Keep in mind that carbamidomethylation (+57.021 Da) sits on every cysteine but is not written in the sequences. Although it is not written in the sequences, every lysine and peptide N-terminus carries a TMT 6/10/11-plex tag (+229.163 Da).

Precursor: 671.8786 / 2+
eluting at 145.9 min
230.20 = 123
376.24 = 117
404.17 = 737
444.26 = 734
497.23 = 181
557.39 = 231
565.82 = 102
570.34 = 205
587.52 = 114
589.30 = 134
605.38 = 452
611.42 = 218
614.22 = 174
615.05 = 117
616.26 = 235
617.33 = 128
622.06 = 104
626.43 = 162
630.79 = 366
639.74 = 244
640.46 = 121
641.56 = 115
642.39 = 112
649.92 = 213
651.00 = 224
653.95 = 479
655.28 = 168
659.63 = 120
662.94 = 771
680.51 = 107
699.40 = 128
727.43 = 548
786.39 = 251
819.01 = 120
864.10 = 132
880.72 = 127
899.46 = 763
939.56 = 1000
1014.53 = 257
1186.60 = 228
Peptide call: VDIGIPDATGR 99%
PTMs: only the fixed ones; Molecular formula: C55[13C]4H100N15[15N]O19; Calculated mass: 1341.7455 Da; Precursor error: -2.1 ppm; Explained intensity: 54%; Specificity: one end was not made by the enzyme; Order not fixed by the main ion series: P6-D7, A8-R11
Fragment assignments:
* 404.17 = y4
* 616.26 = y6
* 786.39 = y8
* 899.46 = y9
* 1014.53 = y10
* 444.26 = b2
* 557.39 = b3
* 614.22 = b4
* 727.43 = b5
* 939.56 = b7
* 699.40 = a5
* 662.94 = p-H2O++

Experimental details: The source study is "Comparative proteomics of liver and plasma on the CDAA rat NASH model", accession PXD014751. Source organism: Rattus norvegicus. Rats were fed a choline-deficient L-amino acid-defined (CDAA) diet with cholesterol to induce NASH or a choline-supplemented (CSAA) control diet, and liver and plasma were profiled by TMT proteomics at 12 weeks to find fibrosis-predictive plasma biomarkers. Healthy and diseased animals were distributed equally across TMT plexes, and the results were integrated with liver RNA-Seq and histology. Sample details: strain: Han Wistar (RjHan:WI); time: 12 weeks on diet; diet: CDAA and CSAA animals mixed in one TMT plex. Protein digestion was performed with trypsin. Precursors were fragmented using CID; instrument: Orbitrap Fusion Lumos. Fragment m/z values are accurate only to about 0.5.